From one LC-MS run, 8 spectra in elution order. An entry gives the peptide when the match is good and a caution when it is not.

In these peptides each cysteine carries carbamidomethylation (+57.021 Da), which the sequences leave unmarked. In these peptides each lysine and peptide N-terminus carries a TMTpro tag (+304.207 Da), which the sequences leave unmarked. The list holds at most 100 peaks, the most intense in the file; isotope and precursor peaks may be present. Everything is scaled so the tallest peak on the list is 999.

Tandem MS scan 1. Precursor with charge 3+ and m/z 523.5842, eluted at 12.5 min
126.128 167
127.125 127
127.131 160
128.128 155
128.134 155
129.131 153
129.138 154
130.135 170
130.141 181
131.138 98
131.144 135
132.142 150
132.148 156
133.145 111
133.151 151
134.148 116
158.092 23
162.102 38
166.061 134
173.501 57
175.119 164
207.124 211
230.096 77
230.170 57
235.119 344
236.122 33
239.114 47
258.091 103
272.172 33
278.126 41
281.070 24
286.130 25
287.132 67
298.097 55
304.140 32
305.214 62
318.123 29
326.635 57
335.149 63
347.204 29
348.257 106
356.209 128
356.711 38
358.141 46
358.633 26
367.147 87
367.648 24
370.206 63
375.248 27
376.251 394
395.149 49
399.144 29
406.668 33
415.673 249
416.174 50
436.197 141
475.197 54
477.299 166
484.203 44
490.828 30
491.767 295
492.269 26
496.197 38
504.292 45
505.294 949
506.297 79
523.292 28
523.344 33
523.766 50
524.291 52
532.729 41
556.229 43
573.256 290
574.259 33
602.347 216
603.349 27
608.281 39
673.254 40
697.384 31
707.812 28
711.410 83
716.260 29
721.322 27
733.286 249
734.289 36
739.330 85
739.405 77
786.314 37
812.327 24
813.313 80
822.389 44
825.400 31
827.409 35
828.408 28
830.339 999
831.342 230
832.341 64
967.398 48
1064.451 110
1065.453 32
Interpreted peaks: reporter (126.128), reporter (127.125), reporter (127.131), reporter (128.128), reporter (128.134), reporter (129.131), reporter (129.138), reporter (130.135), reporter (130.141), reporter (131.138), reporter (131.144), reporter (132.142), reporter (132.148), reporter (133.145), reporter (133.151), reporter (134.148), y1-NH3+ (158.092), y1+ (175.119), internal PH-CO (207.124), internal PC-CO (230.096), internal PH (235.119), internal PH isotope (236.122), internal HT (239.114), internal PC (258.091), y4-H2O++ (278.126), y4++ (287.132), internal CH (298.097), intact tag (305.214), y2-NH3+ (318.123), y2+ (335.149), a1+ (348.257), y5-H2O++ (358.141), y5-NH3++ (358.633), y5++ (367.147), y5++ isotope (367.648), b4++ (370.206), b1+ (376.251), internal HPC (395.149), internal CHT (399.144), y6-H2O++ (406.668), y6++ (415.673), y6++ isotope (416.174), y3+ (436.197), y7-H2O++ (475.197), a2+ (477.299), y7++ (484.203), internal PCHT (496.197), b2+ (505.294), b2+ isotope (506.297), y8++ (532.729), y4-NH3+ (556.229), y4+ (573.256), y4+ isotope (574.259), b3+ (602.347), b3+ isotope (603.349), a4+ (711.410), y5-NH3+ (716.260), y5+ (733.286), y5+ isotope (734.289), b4+ (739.405), y6-H2O+ (812.327), y6-NH3+ (813.313), y6+ (830.339), y6+ isotope (831.342), y6+ 2nd isotope (832.341), y7+ (967.398), y8+ (1064.451), y8+ isotope (1065.453)
What it could be:
1) AEPHPCHTCR: 0.99
Backbone bonds with an ion: 9 of 9; Source protein: Protein disulfide isomerase Creld1 (Creld1, Q4V7F2)

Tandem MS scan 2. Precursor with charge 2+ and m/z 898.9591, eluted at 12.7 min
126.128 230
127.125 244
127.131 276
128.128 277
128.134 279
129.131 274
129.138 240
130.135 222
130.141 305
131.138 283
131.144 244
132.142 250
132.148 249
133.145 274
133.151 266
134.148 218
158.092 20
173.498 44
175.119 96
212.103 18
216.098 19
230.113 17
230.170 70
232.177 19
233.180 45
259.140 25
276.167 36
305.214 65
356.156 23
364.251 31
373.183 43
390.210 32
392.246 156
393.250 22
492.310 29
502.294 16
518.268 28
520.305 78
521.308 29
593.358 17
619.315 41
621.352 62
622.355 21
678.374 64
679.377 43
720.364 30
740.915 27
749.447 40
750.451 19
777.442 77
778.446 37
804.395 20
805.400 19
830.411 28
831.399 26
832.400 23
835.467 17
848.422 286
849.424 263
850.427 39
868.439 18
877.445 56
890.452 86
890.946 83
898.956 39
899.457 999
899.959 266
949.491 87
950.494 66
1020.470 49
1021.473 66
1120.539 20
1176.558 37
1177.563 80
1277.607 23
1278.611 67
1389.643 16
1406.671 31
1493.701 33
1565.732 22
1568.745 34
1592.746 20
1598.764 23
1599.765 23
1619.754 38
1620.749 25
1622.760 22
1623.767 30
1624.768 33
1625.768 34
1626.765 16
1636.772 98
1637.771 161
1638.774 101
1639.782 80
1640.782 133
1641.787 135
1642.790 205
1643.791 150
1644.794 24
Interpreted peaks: reporter (126.128), reporter (127.125), reporter (127.131), reporter (128.128), reporter (128.134), reporter (129.131), reporter (129.138), reporter (130.135), reporter (130.141), reporter (131.138), reporter (131.144), reporter (132.142), reporter (132.148), reporter (133.145), reporter (133.151), reporter (134.148), y1-NH3+ (158.092), y1+ (175.119), internal QT-H2O (212.103), internal NT (216.098), internal QT (230.113), y2-NH3+ (259.140), y2+ (276.167), intact tag (305.214), a1+ (364.251), y3-NH3+ (373.183), y3+ (390.210), b1+ (392.246), b1+ isotope (393.250), a2+ (492.310), b2-H2O+ (502.294), y4+ (518.268), b2+ (520.305), b2+ isotope (521.308), a3+ (593.358), y5+ (619.315), b3+ (621.352), b3+ isotope (622.355), b4+ (678.374), b4+ isotope (679.377), y6+ (720.364), a5+ (749.447), a5+ isotope (750.451), b5+ (777.442), b5+ isotope (778.446), y7-H2O+ (830.411), y7-NH3+ (831.399), y7-NH3+ isotope (832.400), y7+ (848.422), y7+ isotope (849.424), y7+ 2nd isotope (850.427), p++ (898.956), b7+ (949.491), b7+ isotope (950.494), y9+ (1020.470), y11+ (1176.558), y12+ (1277.607)
What it could be:
1) SQTGVGDQTTQNTR: 0.99
Backbone bonds with an ion: 12 of 13; Source protein: Exocyst complex component 4 (Exoc4, Q62824)

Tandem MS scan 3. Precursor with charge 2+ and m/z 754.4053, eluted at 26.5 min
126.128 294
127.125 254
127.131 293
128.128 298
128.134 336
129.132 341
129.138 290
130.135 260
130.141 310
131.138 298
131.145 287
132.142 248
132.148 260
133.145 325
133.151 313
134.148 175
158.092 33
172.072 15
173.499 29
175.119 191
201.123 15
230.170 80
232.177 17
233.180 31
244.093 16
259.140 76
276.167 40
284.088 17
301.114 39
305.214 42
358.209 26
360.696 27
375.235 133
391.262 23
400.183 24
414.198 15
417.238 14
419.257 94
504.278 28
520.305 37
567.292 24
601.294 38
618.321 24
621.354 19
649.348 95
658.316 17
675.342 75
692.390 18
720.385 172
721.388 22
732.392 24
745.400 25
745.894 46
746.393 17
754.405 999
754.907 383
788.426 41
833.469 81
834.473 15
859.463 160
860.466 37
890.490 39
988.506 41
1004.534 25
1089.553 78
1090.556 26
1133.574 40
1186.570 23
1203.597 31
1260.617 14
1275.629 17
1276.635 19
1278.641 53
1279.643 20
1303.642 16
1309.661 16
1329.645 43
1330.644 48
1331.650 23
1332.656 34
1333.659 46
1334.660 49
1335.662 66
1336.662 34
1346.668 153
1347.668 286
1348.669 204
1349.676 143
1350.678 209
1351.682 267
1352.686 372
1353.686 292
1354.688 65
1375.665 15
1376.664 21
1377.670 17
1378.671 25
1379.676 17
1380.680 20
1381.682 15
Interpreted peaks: reporter (126.128), reporter (127.125), reporter (127.131), reporter (128.128), reporter (128.134), reporter (129.132), reporter (129.138), reporter (130.135), reporter (130.141), reporter (131.138), reporter (131.145), reporter (132.142), reporter (132.148), reporter (133.145), reporter (133.151), reporter (134.148), y1-NH3+ (158.092), internal GN (172.072), y1+ (175.119), internal VT (201.123), internal NE (244.093), y2-NH3+ (259.140), y2+ (276.167), internal GNE (301.114), intact tag (305.214), y3-NH3+ (358.209), y3+ (375.235), a1+ (391.262), internal GNEV (400.183), internal IGNE (414.198), b1+ (419.257), y4+ (504.278), b2+ (520.305), y5-NH3+ (601.294), y5+ (618.321), a3+ (621.354), b3+ (649.348), y6-NH3+ (658.316), y6+ (675.342), a4+ (692.390), b4+ (720.385), b4+ isotope (721.388), p-H2O++ (745.400), p-NH3++ (745.894), p-NH3++ isotope (746.393), p++ (754.405), p++ isotope (754.907), y7+ (788.426), b5+ (833.469), b5+ isotope (834.473), y8+ (859.463), y8+ isotope (860.466), b6+ (890.490), y9+ (988.506), b7+ (1004.534), y10+ (1089.553), y10+ isotope (1090.556), b8+ (1133.574)
What it could be:
1) NTEAIGNEVTR: 0.99
Backbone bonds with an ion: 10 of 10

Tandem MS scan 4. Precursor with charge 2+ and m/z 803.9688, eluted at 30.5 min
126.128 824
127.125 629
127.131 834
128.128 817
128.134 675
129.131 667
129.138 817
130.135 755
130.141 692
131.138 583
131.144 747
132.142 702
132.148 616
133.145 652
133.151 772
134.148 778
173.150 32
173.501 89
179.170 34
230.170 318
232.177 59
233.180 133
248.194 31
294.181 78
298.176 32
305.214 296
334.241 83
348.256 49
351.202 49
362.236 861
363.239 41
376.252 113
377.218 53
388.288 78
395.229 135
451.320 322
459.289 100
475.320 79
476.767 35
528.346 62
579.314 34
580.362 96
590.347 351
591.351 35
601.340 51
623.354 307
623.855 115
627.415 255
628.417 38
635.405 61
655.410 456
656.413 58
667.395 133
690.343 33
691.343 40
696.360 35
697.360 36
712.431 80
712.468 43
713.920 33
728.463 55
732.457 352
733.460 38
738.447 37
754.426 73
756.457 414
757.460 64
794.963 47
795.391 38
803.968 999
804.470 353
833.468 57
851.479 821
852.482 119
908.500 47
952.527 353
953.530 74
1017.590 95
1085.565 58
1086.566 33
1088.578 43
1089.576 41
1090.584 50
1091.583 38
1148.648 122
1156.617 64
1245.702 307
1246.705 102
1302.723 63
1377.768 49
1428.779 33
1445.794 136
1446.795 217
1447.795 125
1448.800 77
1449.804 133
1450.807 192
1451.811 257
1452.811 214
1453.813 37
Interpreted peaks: reporter (126.128), reporter (127.125), reporter (127.131), reporter (128.128), reporter (128.134), reporter (129.131), reporter (129.138), reporter (130.135), reporter (130.141), reporter (131.138), reporter (131.144), reporter (132.142), reporter (132.148), reporter (133.145), reporter (133.151), reporter (134.148), internal PPV (294.181), internal PVT (298.176), intact tag (305.214), a1+ (334.241), b1+ (362.236), b1+ isotope (363.239), internal PPVT (395.229), y1+ (451.320), b2+ (459.289), y6++ (476.767), a3+ (528.346), internal PPVTPS (579.314), y2+ (580.362), y9++ (623.354), y9++ isotope (623.855), a4+ (627.415), a4+ isotope (628.417), b4+ (655.410), b4+ isotope (656.413), y3+ (667.395), a5+ (728.463), b5-H2O+ (738.447), y4+ (754.426), b5+ (756.457), b5+ isotope (757.460), p-H2O++ (794.963), p++ (803.968), p++ isotope (804.470), y5-H2O+ (833.468), y5+ (851.479), y5+ isotope (852.482), y6+ (952.527), y6+ isotope (953.530), y8+ (1148.648), b9+ (1156.617), y9+ (1245.702), y9+ isotope (1246.705)
What it could be:
1) GPPVTPSSEK: 0.99
Backbone bonds with an ion: 8 of 9; Source protein: Cytoplasmic linker associated protein 1 (Clasp1, F1LNQ9)

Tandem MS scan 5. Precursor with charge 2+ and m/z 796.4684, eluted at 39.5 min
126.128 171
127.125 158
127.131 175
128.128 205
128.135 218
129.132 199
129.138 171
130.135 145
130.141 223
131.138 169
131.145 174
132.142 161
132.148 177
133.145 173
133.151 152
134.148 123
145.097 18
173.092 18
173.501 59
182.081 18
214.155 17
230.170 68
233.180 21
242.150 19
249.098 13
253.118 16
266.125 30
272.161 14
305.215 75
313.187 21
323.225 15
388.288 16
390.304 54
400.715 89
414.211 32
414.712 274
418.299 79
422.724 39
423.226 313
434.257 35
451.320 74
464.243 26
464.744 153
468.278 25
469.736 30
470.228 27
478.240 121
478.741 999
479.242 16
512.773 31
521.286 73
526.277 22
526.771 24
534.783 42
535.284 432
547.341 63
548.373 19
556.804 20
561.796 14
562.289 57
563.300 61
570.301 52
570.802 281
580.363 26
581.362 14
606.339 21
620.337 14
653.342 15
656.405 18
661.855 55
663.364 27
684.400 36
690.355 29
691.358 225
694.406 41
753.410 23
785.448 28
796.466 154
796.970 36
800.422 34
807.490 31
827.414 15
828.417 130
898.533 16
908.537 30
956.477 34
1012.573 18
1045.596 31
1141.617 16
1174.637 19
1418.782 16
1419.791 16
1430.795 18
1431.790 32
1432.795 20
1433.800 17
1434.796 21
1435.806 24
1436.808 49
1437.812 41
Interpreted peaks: reporter (126.128), reporter (127.125), reporter (127.131), reporter (128.128), reporter (128.135), reporter (129.132), reporter (129.138), reporter (130.135), reporter (130.141), reporter (131.138), reporter (131.145), reporter (132.142), reporter (132.148), reporter (133.145), reporter (133.151), reporter (134.148), intact tag (305.215), a1+ (390.304), b1+ (418.299), y1+ (451.320), b2+ (547.341), a3+ (656.405), b3+ (684.400), y3+ (694.406), p++ (796.466), p++ isotope (796.970), b5+ (898.533), y5+ (908.537), y6+ (1045.596), b7+ (1141.617), y7+ (1174.637)
What it could be:
1) LEHLTENK: 0.75
2) LEHTLENK: 0.10
3) other: 0.15
These differ by one swap of neighbours.

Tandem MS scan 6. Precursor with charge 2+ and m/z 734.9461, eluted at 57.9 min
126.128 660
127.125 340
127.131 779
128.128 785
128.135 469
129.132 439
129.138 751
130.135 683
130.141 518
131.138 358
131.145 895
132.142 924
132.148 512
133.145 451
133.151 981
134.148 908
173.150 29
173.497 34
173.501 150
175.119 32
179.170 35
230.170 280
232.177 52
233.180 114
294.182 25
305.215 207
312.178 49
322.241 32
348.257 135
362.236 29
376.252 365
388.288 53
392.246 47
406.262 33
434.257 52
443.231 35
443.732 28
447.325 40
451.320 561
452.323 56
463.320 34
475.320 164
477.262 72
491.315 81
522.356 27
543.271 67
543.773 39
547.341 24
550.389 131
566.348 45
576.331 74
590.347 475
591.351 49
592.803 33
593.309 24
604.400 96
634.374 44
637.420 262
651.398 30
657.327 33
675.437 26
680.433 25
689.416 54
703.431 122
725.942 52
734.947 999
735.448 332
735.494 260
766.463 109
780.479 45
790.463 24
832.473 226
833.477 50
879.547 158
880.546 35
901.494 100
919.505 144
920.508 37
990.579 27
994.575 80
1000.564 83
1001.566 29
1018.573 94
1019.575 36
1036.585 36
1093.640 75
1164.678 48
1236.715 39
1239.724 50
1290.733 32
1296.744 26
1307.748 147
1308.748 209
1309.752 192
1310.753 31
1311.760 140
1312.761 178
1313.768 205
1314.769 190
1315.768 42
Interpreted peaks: reporter (126.128), reporter (127.125), reporter (127.131), reporter (128.128), reporter (128.135), reporter (129.132), reporter (129.138), reporter (130.135), reporter (130.141), reporter (131.138), reporter (131.145), reporter (132.142), reporter (132.148), reporter (133.145), reporter (133.151), reporter (134.148), intact tag (305.215), a1+ (348.257), b1+ (376.252), a2+ (447.325), y1+ (451.320), y1+ isotope (452.323), b2+ (475.320), y2+ (550.389), b3+ (590.347), b3+ isotope (591.351), y3+ (637.420), a4+ (675.437), b4+ (703.431), p-H2O++ (725.942), p++ (734.947), p++ isotope (735.448), y4+ (766.463), b5+ (832.473), b5+ isotope (833.477), y5+ (879.547), y5+ isotope (880.546), b6-H2O+ (901.494), b6+ (919.505), b6+ isotope (920.508), a7+ (990.579), y6+ (994.575), b7-H2O+ (1000.564), b7-H2O+ isotope (1001.566), b7+ (1018.573), b7+ isotope (1019.575), y7+ (1093.640)
What it could be:
1) AVDLESVK: 0.99
Backbone bonds with an ion: 7 of 7; Source protein: Microtubule-associated protein 4 (Map4, Q5M7W5)

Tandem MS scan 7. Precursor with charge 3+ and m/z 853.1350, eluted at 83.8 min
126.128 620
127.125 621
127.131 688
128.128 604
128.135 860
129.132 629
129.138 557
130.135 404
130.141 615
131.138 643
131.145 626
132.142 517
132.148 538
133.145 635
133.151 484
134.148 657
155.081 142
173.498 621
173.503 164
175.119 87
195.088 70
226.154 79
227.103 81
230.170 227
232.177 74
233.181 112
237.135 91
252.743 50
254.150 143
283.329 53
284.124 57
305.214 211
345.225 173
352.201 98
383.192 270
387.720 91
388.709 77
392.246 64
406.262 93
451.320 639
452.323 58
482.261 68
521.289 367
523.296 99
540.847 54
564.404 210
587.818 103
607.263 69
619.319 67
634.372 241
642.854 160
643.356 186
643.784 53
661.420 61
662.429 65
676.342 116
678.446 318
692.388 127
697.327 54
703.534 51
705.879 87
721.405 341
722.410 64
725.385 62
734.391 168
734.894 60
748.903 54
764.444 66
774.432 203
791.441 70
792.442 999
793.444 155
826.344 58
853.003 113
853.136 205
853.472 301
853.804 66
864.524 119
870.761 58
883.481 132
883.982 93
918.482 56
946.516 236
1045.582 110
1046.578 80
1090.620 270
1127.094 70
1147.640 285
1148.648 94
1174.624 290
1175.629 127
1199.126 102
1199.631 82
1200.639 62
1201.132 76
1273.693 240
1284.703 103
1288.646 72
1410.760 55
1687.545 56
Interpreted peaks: reporter (126.128), reporter (127.125), reporter (127.131), reporter (128.128), reporter (128.135), reporter (129.132), reporter (129.138), reporter (130.135), reporter (130.141), reporter (131.138), reporter (131.145), reporter (132.142), reporter (132.148), reporter (133.145), reporter (133.151), reporter (134.148), internal PG (155.081), internal HG (195.088), internal PE (227.103), internal VH (237.135), internal PGV (254.150), internal GPE (284.124), intact tag (305.214), internal PGVE (383.192), b1+ (406.262), y1+ (451.320), y1+ isotope (452.323), internal PGVEV (482.261), b2+ (521.289), y2+ (564.404), internal PGVEVH (619.319), b3+ (634.372), y8++ (642.854), y8++ isotope (643.356), y3-NH3+ (661.420), y3+ (678.446), y9++ (692.388), b11++ (705.879), b4+ (721.405), b4+ isotope (722.410), b12-H2O++ (725.385), b12++ (734.391), b12++ isotope (734.894), a5+ (764.444), b5-H2O+ (774.432), b5+ (792.442), b5+ isotope (793.444), p+++ (853.136), p+++ isotope (853.472), p+++ 2nd isotope (853.804), y4+ (864.524), y13++ (883.481), y13++ isotope (883.982), b7+ (946.516), b8+ (1045.582), b8+ isotope (1046.578), y6+ (1090.620), y7+ (1147.640), y7+ isotope (1148.648), b9+ (1174.624), b9+ isotope (1175.629), b10+ (1273.693), y8+ (1284.703), b11+ (1410.760)
What it could be:
1) TDISAPGVEVHGPEWNLK: 0.99
Backbone bonds with an ion: 15 of 17; Source protein: AHNAK nucleoprotein (Ahnak, A0ABK0LFP9)

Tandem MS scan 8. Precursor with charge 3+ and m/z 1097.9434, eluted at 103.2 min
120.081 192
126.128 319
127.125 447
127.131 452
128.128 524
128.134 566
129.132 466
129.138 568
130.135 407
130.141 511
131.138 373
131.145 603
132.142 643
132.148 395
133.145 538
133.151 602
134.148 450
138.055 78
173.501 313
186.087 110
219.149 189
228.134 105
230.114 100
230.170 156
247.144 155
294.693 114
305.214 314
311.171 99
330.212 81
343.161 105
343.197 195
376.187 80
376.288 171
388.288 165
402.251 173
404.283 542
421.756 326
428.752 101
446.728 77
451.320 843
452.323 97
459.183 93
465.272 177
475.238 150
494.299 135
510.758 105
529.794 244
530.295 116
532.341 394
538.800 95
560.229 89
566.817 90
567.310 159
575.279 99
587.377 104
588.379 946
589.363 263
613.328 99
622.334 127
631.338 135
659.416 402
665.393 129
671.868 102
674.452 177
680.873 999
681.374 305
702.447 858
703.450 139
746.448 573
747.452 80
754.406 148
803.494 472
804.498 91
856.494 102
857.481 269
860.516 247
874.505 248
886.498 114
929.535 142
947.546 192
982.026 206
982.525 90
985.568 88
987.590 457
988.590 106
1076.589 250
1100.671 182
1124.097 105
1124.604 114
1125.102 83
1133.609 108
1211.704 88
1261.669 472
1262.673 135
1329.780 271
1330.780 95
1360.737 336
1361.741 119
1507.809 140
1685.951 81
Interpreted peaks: immonium F (120.081), reporter (126.128), reporter (127.125), reporter (127.131), reporter (128.128), reporter (128.134), reporter (129.132), reporter (129.138), reporter (130.135), reporter (130.141), reporter (131.138), reporter (131.145), reporter (132.142), reporter (132.148), reporter (133.145), reporter (133.151), reporter (134.148), internal QG (186.087), internal VF-CO (219.149), internal QV (228.134), internal TQ (230.114), internal VF (247.144), y2++ (294.693), intact tag (305.214), y3++ (330.212), internal VEN (343.161), internal ITQ (343.197), internal FVE (376.187), a1+ (376.288), b1+ (404.283), y5-H2O++ (428.752), y1+ (451.320), y1+ isotope (452.323), y6++ (494.299), b2+ (532.341), y2+ (588.379), b3+ (589.363), y3+ (659.416), y9++ (665.393), a4+ (674.452), b4+ (702.447), b4+ isotope (703.450), y4+ (746.448), y4+ isotope (747.452), b5+ (803.494), b5+ isotope (804.498), y5-H2O+ (856.494), y5-NH3+ (857.481), b6+ (860.516), y5+ (874.505), b7-H2O+ (929.535), b7+ (947.546), y6+ (987.590), y6+ isotope (988.590), b8+ (1076.589), y7+ (1100.671), b9+ (1133.609), y8-NH3+ (1211.704), b10+ (1261.669), b10+ isotope (1262.673), y9+ (1329.780), y9+ isotope (1330.780), b11+ (1360.737), b11+ isotope (1361.741), b12+ (1507.809), y12+ (1685.951)
What it could be:
1) VQGLTGSEGQVFVENITQLLQSAHK: 0.99
Backbone bonds with an ion: 21 of 24; Source protein: Anamorsin (Ciapin1, Q5XID1)

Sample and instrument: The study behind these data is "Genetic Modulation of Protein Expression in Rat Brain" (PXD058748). The specimen is from Rattus norvegicus. Recorded for this sample: material: whole brain. Digestion was done with trypsin. Spectra were recorded on Orbitrap Fusion using HCD fragmentation.